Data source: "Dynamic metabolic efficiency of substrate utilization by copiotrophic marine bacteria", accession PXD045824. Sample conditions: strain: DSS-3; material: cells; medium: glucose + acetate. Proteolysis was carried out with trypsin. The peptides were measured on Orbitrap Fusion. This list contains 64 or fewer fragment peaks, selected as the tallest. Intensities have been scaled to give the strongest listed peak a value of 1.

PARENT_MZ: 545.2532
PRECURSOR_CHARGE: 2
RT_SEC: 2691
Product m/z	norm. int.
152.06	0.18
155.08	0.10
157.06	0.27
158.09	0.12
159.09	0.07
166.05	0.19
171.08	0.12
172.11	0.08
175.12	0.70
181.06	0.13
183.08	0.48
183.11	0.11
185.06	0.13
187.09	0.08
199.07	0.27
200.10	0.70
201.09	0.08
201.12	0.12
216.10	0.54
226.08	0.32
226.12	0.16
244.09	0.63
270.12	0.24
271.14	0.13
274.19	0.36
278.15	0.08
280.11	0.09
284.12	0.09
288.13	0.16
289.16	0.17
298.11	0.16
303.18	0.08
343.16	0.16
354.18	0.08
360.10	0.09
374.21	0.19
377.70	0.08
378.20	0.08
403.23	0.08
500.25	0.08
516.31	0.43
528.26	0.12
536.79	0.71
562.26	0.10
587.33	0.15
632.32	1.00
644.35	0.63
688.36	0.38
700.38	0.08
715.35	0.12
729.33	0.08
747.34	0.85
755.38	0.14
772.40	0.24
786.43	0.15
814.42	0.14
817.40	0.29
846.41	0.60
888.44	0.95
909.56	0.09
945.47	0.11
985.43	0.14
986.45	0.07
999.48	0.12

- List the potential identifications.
  NEVDSPC[+57.0215]IR
Match probability: 99%

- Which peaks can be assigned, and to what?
  175.12  y1+
632.32  y5+
747.34  y6+
846.41  y7+
244.09  b2+
343.16  b3+
158.09  y1-NH3+
528.26  y4-NH3+
729.33  y6-H2O+
226.08  b2-H2O+
216.10  a2+
Likely also present: AQAEGDIEVR (2+), giving b2+ 200.10, b3+ 271.14, y2+ 274.19, y3+ 403.23, y4+ 516.31, y6+ 688.36, y7+ 817.40, y8+ 888.44